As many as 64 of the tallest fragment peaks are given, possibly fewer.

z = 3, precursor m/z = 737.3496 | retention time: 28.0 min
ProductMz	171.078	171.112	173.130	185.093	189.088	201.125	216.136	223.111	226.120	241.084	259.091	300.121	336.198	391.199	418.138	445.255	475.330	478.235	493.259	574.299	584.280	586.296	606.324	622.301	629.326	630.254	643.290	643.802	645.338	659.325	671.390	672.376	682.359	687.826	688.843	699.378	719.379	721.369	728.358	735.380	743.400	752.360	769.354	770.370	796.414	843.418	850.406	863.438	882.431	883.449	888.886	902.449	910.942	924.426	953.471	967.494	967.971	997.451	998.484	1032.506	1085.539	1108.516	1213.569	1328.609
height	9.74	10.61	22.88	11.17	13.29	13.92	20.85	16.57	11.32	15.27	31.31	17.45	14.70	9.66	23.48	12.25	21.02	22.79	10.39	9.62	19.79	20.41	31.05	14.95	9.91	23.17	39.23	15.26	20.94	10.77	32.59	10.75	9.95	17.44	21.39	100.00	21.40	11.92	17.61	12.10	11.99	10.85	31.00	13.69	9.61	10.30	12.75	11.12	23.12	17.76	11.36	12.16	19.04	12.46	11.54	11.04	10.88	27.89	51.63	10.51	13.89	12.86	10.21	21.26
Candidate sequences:
1) SLDRNLPSDSQDLGQHGLEE: secure, 99%
Chemical formula: C90H144N28O37 | Calculated mass: 2209.0247 Da | Mass error: +1.0 ppm | Intensity explained: 37% | Bond coverage: 10 of 19 | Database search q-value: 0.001 | From protein: Serglycin (SRGN, P10124) | Neutral mass: 2209.027 Da | Residues the ladder does not order: S1-L2, D3-N5, P7-S8, G14-G17, L18-E20
Peak labels:
173.130  a2
201.125  b2
259.091  y2-H2O
300.121  int(PSD)
586.296  b5
682.359  b6-NH3
699.378  b6
769.354  y7
882.431  y8
883.449  b8
910.942  b17^2+
997.451  y9
998.484  b9
1085.539  b10
1213.569  b11
1328.609  b12

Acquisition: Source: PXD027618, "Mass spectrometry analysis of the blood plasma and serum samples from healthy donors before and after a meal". The sample originates from Homo sapiens. Conditions of this sample: material: blood serum; clinical group: healthy; extract: endogenous peptides (below 10 kDa ultrafiltrate, C18 desalted). Protease: none. Instrument for these spectra: Q Exactive HF.